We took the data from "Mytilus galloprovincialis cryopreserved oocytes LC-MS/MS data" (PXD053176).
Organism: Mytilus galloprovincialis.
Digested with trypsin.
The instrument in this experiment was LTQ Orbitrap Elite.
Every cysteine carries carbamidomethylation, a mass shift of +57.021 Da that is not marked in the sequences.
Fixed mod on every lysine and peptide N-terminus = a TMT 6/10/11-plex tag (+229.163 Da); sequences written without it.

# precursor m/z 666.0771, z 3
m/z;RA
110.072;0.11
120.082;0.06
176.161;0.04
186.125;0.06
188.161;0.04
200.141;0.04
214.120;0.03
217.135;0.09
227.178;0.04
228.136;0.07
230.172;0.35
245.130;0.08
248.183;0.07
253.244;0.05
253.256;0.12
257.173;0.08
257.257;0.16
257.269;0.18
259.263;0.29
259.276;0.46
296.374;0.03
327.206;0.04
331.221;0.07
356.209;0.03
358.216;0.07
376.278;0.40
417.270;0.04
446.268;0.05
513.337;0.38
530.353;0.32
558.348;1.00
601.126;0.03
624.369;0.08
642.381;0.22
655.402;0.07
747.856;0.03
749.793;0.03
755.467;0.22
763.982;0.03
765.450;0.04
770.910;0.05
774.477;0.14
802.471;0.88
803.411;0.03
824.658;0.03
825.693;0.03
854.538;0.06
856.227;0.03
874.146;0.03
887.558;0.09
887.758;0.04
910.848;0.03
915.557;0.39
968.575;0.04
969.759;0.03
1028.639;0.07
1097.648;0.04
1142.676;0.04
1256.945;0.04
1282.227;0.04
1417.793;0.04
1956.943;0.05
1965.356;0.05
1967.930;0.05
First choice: TNIPFLLNVLEHK, probability 99%
PTMs: only the fixed ones
Molecular formula: C88[13C]8H156N20[15N]2O23
Theoretical neutral mass: 1995.1923 Da
Precursor mass error: +8.6 ppm
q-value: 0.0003
Taxon: Mytilus galloprovincialis
Precursor neutral mass: 1995.209 Da
Order taken from the database: N2-I3
What each peak is: 110.072 is imm H; 120.082 is imm F; 186.125 is internal NV-CO; 200.141 is internal NI-CO; 214.120 is internal NV; 217.135 is internal PF-CO; 227.178 is internal LL; 228.136 is internal NI; 230.172 is intact tag; 245.130 is internal PF; 257.173 is y2^2; 327.206 is internal LNV; 331.221 is b1; 358.216 is internal IPF; 376.278 is y1; 417.270 is a2; 513.337 is y2; 530.353 is a3; 558.348 is b3; 624.369 is y3-H2O; 642.381 is y3; 655.402 is b4; 755.467 is y4; 774.477 is a5; 802.471 is b5; 854.538 is y5; 887.558 is a6; 915.557 is b6; 968.575 is y6; 1028.639 is b7; 1142.676 is b8